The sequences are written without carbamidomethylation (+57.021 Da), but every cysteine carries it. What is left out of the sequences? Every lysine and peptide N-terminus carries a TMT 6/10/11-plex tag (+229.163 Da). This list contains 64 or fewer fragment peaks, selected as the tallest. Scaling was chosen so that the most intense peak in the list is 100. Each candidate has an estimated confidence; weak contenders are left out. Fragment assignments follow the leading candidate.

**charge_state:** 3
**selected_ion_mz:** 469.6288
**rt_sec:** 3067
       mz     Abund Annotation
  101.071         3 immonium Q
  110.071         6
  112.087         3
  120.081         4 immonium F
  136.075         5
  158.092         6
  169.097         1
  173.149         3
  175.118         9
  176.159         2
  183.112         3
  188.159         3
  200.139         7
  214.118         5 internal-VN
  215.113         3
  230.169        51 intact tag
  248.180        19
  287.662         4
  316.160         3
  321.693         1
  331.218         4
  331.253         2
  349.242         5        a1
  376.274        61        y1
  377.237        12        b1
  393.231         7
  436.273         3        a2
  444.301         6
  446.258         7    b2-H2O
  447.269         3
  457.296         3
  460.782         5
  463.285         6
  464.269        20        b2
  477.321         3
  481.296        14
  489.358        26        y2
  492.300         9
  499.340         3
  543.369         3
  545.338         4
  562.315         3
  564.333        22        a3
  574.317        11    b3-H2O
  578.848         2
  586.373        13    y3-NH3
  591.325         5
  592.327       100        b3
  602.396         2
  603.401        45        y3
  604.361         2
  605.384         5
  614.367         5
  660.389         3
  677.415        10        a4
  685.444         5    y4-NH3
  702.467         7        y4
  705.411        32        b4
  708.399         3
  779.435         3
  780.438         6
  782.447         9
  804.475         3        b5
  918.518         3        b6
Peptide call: FSQIVNLK 0.99
Elemental formula: C60[13C]8H113N13[15N]2O16
Theoretical neutral mass: 1405.8699 Da
Precursor mass error: -3.8 ppm
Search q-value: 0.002
Organism: Mus musculus
Precursor neutral mass: 1405.865 Da
Stretches of unproven order: none

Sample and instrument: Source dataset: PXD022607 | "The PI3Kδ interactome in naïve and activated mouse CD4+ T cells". The origin of the sample is Mus musculus. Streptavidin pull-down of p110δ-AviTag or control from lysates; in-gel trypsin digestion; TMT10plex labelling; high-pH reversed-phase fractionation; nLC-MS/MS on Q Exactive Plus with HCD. Protein digestion was performed with trypsin. Mass spectrometer: Q Exactive Plus. Fragmentation method: HCD.